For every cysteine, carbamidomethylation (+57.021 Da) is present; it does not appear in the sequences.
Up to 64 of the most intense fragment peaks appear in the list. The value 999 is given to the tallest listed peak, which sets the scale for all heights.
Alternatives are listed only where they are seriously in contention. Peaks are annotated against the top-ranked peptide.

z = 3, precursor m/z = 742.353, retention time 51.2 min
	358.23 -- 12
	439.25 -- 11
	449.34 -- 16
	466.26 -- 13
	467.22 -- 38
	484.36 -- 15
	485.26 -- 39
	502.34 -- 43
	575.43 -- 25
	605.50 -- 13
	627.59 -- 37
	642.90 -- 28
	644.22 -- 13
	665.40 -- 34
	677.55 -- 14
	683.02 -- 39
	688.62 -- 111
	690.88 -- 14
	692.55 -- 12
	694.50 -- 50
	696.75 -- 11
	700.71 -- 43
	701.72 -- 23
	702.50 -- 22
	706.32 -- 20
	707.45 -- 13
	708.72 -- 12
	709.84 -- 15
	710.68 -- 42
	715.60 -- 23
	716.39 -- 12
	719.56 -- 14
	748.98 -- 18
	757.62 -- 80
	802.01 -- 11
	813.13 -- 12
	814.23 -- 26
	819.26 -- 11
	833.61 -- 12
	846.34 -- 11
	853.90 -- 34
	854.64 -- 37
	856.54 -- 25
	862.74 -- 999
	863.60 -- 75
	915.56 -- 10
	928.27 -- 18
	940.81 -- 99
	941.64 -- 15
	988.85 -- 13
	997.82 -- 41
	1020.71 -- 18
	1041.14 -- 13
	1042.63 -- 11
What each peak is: 485.26 is b(5)-NH3, 502.34 is b(5), 575.43 is y(14)^3+, 642.90 is y(10)^2+, 688.62 is y(17)-H2O^3+, 757.62 is y(12)^2+, 814.23 is y(13)^2+, 856.54 is y(7), 862.74 is y(14)^2+, 940.81 is y(15)^2+, 997.82 is y(16)^2+
Sequence: GSSNK(fo)PLNDNQWHNVMISR
Match confidence: 65%
Competing matches: (fo)-GSSNKPLNDNQWHNVMISR 20%

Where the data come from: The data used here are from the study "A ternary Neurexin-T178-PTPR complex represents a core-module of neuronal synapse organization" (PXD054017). Species listed for the study: Mus musculus and Rattus norvegicus. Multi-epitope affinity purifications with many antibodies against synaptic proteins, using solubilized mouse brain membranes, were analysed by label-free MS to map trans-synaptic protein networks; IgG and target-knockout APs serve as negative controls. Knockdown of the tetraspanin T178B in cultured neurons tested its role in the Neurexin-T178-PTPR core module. Conditions of this sample: material: brain membrane fraction; treatment: affinity purification with anti-NRX1A; method: Orbitrap Elite, CID top10. Enzyme used for proteolysis: trypsin. Note that fragmentation was by CID. The fragment scans are low resolution (about ±0.5 m/z).